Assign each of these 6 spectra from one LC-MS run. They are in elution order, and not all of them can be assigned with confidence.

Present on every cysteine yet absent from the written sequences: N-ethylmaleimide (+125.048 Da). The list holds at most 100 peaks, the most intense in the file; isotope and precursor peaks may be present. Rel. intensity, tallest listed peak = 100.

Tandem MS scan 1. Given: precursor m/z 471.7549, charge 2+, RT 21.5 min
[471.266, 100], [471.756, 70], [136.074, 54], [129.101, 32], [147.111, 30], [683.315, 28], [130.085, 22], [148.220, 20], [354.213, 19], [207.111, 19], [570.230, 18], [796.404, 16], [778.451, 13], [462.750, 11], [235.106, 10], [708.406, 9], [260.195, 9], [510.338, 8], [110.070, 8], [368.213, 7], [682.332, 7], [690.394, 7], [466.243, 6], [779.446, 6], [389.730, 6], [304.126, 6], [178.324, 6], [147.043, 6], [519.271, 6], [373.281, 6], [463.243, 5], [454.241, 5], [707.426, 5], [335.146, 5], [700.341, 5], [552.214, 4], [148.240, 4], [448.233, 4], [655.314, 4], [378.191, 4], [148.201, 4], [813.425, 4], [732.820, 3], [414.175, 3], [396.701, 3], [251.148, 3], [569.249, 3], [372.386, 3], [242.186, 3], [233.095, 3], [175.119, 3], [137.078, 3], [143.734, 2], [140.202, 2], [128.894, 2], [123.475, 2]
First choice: YASQ[-17.0265]HLIK (very weak, 35%) or YASQ[-17.0265]HLLK (very weak, 35%)
Leucine and isoleucine cannot be told apart here.
Peak identities for the first candidate:
p^2 471.756
imm(Y) 136.074
y1-H2O 129.101
y1 147.111
b6 683.315
y1-NH3 130.085
a2 207.111
b5 570.230
b7 796.404
p-H2O^2 462.750
b2 235.106
y6 708.406
y2 260.195
y4 510.338
imm(H) 110.070
y6-H2O 690.394
b3-H2O 304.126
y3 373.281
p-NH3^2 463.243
b5-H2O 552.214
a6 655.314
internal HL 251.148
y2-H2O 242.186
imm(Y) M+1 137.078

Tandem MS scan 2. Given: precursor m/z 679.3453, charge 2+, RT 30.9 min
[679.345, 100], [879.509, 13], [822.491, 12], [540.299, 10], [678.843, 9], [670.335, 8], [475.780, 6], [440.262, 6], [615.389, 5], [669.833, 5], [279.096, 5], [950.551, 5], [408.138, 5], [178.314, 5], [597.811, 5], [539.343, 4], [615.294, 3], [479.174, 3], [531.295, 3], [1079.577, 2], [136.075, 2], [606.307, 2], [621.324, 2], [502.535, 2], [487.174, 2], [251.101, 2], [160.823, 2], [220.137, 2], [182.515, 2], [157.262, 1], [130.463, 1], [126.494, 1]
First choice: YDEAGPSVVHRK (very strong, 99%)
Peak identities:
p^2 679.345
y8 879.509
y7 822.491
y10^2 540.299
p-H2O^2 670.335
y9^2 475.780
y8^2 440.262
b2 279.096
y9 950.551
b3 408.138
y11^2 597.811
y4 539.343
b4 479.174
y10-H2O^2 531.295
y10 1079.577
imm(Y) 136.075
a2 251.101

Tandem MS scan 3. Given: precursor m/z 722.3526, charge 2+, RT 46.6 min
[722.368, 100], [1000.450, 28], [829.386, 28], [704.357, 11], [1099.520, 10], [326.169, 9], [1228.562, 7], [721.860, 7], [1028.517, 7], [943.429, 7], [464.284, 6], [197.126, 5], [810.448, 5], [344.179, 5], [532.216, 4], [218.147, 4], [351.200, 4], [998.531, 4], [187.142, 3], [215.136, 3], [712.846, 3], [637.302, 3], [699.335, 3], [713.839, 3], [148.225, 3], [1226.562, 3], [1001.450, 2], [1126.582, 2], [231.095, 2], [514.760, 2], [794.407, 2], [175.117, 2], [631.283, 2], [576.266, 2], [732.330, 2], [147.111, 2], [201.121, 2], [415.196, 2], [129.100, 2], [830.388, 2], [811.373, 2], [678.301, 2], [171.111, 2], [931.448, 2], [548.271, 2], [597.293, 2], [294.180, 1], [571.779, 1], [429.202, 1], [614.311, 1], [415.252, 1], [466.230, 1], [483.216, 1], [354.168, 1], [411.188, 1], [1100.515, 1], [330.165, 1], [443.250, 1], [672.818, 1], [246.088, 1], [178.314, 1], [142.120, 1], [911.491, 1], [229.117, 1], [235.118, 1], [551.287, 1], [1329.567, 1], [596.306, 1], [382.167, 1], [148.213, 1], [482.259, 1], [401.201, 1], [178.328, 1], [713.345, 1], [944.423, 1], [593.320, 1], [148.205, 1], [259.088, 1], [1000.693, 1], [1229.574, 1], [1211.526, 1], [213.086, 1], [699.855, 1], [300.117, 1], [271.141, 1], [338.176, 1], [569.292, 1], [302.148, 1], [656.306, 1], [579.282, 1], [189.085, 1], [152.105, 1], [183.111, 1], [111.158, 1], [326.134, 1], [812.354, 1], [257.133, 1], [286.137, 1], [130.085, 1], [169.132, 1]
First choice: LTEVGNPTVCER picked at isotope +1 (very strong, 99%)
Peak identities:
y8 1000.450
y6 829.386
y9 1099.520
b3-H2O 326.169
y10 1228.562
y7 943.429
b2-H2O 197.126
b3 344.179
y3 532.216
a2 187.142
b2 215.136
p-H2O^2 712.846
y8 M+1 1001.450
internal TE 231.095
b8-H2O 794.407
y1 175.117
y4 631.283
y5 732.330
internal TV 201.121
y6^2 415.196
y6 M+1 830.388
y6-H2O 811.373
b6-NH3 597.293
b6 614.311
a4 415.252
y9 M+1 1100.515
internal TEV 330.165
b4 443.250
b9 911.491
internal EV 229.117
b6-H2O 596.306
b5-H2O 482.259
p-H2O^2 M+1 713.345
y10 M+1 1229.574
y10-NH3 1211.526
internal TE-H2O 213.086
internal VGN 271.141
y11-H2O^2 656.306
internal TV-H2O 183.111
y6-NH3 812.354
internal EVG 286.137

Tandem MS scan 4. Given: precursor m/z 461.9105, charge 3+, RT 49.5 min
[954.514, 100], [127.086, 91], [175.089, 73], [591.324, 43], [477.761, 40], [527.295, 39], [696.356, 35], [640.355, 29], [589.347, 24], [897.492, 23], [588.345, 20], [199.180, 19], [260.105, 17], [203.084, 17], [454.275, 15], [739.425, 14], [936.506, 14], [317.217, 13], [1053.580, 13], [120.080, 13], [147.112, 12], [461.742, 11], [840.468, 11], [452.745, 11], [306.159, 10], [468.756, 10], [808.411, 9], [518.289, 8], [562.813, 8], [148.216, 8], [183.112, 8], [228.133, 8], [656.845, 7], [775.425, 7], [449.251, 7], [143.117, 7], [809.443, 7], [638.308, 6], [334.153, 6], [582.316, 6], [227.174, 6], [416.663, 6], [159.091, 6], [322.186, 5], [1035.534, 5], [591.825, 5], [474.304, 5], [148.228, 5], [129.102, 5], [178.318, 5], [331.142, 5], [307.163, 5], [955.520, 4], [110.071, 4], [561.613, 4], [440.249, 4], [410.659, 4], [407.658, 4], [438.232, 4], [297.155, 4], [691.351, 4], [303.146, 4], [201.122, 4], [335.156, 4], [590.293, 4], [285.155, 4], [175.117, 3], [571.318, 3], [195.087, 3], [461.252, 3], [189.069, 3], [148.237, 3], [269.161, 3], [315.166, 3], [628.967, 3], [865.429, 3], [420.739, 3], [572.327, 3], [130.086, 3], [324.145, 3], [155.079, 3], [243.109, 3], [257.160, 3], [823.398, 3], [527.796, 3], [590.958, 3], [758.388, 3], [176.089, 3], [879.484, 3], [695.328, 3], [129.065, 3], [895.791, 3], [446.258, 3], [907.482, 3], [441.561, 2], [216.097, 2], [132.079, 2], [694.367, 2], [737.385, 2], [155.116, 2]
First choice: AMGAVGGTVWHGIK (very strong, 99%)
Peak identities:
y9 954.514
a2 175.089
y12^2 591.324
y9^2 477.761
y10^2 527.295
y5 640.355
y8 897.492
b3 260.105
b2 203.084
y4 454.275
y6 739.425
y9-H2O 936.506
y3 317.217
y10 1053.580
y1 147.112
y7 840.468
y9-H2O^2 468.756
y10-H2O^2 518.289
y11^2 562.813
internal TV-H2O 183.112
internal GAV 228.133
y13^2 656.845
y8^2 449.251
y12-H2O^2 582.316
imm(W) 159.091
y12^2 M+1 591.825
y1-H2O 129.102
b4 331.142
y9 M+1 955.520
imm(H) 110.071
y8-H2O^2 440.249
y13^3 438.232
a4 303.146
internal TV 201.122
internal GAVG 285.155
internal HG 195.087
internal MG 189.069
internal VGGT 315.166
y7^2 420.739
y1-NH3 130.086
internal WH 324.145
y10^2 M+1 527.796
y8-H2O 879.484
internal GA 129.065
internal GGT 216.097

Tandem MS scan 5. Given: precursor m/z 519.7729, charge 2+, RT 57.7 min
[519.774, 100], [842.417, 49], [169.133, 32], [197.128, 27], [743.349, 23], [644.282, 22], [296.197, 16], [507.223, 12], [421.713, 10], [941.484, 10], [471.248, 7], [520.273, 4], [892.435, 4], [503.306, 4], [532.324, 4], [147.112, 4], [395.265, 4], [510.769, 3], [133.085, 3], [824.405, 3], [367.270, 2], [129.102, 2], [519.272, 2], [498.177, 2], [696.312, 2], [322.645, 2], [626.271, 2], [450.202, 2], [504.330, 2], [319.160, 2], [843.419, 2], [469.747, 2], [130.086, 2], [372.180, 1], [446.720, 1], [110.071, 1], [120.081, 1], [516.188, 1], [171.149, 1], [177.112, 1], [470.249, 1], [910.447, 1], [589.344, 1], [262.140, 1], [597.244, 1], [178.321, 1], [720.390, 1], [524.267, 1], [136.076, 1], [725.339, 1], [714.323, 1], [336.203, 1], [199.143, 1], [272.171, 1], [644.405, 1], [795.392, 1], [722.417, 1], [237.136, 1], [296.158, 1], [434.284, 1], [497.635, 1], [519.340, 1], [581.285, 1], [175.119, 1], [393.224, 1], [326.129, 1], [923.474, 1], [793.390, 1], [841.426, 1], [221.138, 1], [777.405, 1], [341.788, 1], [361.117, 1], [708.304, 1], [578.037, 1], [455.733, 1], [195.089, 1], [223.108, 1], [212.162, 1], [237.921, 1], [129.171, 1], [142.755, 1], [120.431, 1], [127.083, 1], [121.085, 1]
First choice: PVVVHGMGDK (very strong, 99%)
Peak identities:
p^2 519.774
y8 842.417
a2 169.133
b2 197.128
y7 743.349
y6 644.282
b3 296.197
y5 507.223
y8^2 421.713
y9 941.484
y9^2 471.248
p^2 M+1 520.273
b9 892.435
b5 532.324
y1 147.112
b4 395.265
p-H2O^2 510.769
y8-H2O 824.405
a4 367.270
y1-H2O 129.102
y6^2 322.645
y6-H2O 626.271
y4 450.202
a5 504.330
y3 319.160
y8 M+1 843.419
y1-NH3 130.086
y7^2 372.180
b9^2 446.720
imm(H) 110.071
internal VV-CO 171.149
b6 589.344
y2 262.140
b7 720.390
y7-H2O 725.339
internal VVH 336.203
internal VV 199.143
internal VH 237.136
internal VVHG 393.224
internal HGM 326.129
y9-H2O 923.474
b8 777.405
internal GMGD 361.117
internal HG 195.089

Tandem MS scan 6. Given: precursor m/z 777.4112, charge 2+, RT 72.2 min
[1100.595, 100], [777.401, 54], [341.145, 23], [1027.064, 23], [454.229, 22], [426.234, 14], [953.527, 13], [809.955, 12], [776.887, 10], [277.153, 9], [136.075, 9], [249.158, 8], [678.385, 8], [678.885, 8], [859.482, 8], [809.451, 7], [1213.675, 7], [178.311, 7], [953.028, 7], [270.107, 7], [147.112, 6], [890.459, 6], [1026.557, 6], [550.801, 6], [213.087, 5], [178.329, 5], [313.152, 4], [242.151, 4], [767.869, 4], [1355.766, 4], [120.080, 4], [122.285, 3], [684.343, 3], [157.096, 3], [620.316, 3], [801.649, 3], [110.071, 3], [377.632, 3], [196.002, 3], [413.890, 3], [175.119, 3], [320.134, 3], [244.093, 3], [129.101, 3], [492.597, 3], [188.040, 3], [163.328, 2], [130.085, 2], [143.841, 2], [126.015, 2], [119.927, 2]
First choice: PDGALPITDELASVR (strong, 90%)
Peak identities:
y10 1100.595
b4 341.145
b5 454.229
a5 426.234
y11 1213.675
b3 270.107
y8 890.459
y10^2 550.801
b2 213.087
a4 313.152
internal GAL 242.151
y1 175.119
internal DGA 244.093

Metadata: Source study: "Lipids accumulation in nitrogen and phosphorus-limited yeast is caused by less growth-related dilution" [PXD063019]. The study covers Yarrowia lipolytica and Rhodotorula toruloides. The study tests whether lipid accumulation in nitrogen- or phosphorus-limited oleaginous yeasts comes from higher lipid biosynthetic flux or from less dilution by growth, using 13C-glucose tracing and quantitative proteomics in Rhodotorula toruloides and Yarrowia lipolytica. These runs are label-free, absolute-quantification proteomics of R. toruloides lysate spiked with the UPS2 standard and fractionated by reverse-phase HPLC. Sample details: strain: IFO0880; material: cells; method: label-free data-dependent acquisition, Orbitrap Fusion Lumos. Digestion protease: trypsin. These are HCD spectra.